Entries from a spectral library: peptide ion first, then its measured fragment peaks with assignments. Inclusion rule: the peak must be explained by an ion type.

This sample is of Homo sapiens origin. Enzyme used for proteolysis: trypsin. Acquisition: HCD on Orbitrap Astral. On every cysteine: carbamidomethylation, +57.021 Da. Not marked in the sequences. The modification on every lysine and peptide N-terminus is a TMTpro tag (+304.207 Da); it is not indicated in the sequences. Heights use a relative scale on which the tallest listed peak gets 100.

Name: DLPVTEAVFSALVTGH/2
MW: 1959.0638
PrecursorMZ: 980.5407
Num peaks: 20
110.0712 34 immonium H
156.0762 100 y(1)
195.0870 11 y(2)-H2O
213.0973 66 y(2)
302.1336 14 internal-TEA
306.1437 17 internal-FSA
314.1450 27 y(3)
413.2141 14 y(4)
505.3333 12 a(2)
533.3263 21 b(2)
729.4481 19 b(4)
813.4286 13 y(8)-H2O
830.4933 17 b(5)
912.5003 12 y(9)-H2O
1012.5605 15 b(7)-H2O
1030.5735 27 b(7)
1129.6458 22 b(8)
1345.7318 40 b(10)-H2O
1416.7651 12 b(11)-H2O
1547.8605 10 b(12)
Conf.: 0.99